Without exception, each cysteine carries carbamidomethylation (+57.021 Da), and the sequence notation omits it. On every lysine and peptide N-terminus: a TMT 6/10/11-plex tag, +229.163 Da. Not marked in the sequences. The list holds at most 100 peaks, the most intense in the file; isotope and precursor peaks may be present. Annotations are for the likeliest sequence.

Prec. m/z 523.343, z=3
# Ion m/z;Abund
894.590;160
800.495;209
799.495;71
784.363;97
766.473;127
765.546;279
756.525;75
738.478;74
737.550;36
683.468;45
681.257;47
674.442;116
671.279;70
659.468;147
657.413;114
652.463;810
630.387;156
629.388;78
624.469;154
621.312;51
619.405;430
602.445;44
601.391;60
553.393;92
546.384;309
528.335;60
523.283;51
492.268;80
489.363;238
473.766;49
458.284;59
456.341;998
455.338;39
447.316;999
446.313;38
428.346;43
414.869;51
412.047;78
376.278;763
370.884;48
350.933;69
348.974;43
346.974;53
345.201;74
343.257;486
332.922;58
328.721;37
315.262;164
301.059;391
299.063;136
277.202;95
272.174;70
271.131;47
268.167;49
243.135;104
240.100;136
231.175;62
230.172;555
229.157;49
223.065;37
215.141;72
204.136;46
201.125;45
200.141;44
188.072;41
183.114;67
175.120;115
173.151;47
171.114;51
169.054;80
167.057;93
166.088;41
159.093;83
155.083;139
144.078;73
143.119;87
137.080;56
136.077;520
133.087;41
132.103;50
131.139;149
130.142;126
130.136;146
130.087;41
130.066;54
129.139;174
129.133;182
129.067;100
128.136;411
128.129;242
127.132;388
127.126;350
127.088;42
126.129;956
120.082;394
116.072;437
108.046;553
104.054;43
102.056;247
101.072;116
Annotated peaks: y1 +K 376.278; y2 +A 447.316; y3 +V 546.384; y4 +Q 674.442; b1 +L 343.257; b2 +L 456.341; b3 +P 553.393; b4 +V 652.463; b5 +L 765.546; b6 +E 894.590; y4-NH3 657.413; a1 315.262; a2 428.346; a4 624.469; a5 737.550; immonium Q 101.072; immonium E 102.056; whole tag 230.172; reporter ion 126.129; reporter ion 127.126; reporter ion 127.132; reporter ion 128.129; reporter ion 128.136; reporter ion 129.133; reporter ion 129.139; reporter ion 130.136; reporter ion 130.142; reporter ion 131.139; whole tag isotope 231.175
Sequences that fit:
#1 LLPVLEQVAK (firm, 99%)
Share of listed intensity explained: 56%; Cleavages seen: 9 of 9; Protein: Chaperonin GroEL (groEL, Q0KDR7); Organism: Cupriavidus necator; Specificity: one end was not made by the enzyme; Stretches of unproven order: none

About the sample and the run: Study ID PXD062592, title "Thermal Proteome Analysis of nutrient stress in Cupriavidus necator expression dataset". Origin (species): Cupriavidus necator H16. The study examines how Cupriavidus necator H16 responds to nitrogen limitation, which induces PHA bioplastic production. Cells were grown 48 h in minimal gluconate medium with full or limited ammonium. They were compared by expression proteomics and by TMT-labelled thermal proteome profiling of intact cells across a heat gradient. Conditions of this sample: strain: H16; material: cells. Protease for the digest: trypsin. Instrument = Q Exactive. Processing: isotope clusters collapsed and converted to charge 1; other peaks left as measured.